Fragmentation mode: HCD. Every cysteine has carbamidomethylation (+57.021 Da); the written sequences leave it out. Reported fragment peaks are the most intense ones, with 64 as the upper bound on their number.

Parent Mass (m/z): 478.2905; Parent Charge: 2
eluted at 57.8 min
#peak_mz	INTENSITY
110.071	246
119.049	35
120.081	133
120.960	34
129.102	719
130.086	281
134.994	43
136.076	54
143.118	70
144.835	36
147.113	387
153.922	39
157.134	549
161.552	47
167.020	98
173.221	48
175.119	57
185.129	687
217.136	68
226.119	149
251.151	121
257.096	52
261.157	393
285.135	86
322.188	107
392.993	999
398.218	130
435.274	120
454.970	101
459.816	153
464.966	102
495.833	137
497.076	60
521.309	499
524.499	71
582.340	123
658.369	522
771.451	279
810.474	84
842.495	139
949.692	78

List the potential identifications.
LALHFLNK
Estimated confidence: 0.99

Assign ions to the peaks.
immonium H at 110.071, immonium F at 120.081, y(1)-H2O at 129.102, y(1)-NH3 at 130.086, y(1) at 147.113, a(2) at 157.134, b(2) at 185.129, LH internal at 251.151, y(2) at 261.157, HF internal at 285.135, ALH internal at 322.188, LHF internal at 398.218, b(4) at 435.274, y(4) at 521.309, b(5) at 582.340, y(5) at 658.369, y(6) at 771.451, y(7) at 842.495

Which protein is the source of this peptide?
T-complex protein 1 subunit delta (CCT4, P50991), residues 312 to 319.

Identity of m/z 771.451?
m/z 771.451 is assigned as y(6), that is, the last 6 residues (LHFLNK), charge 1+.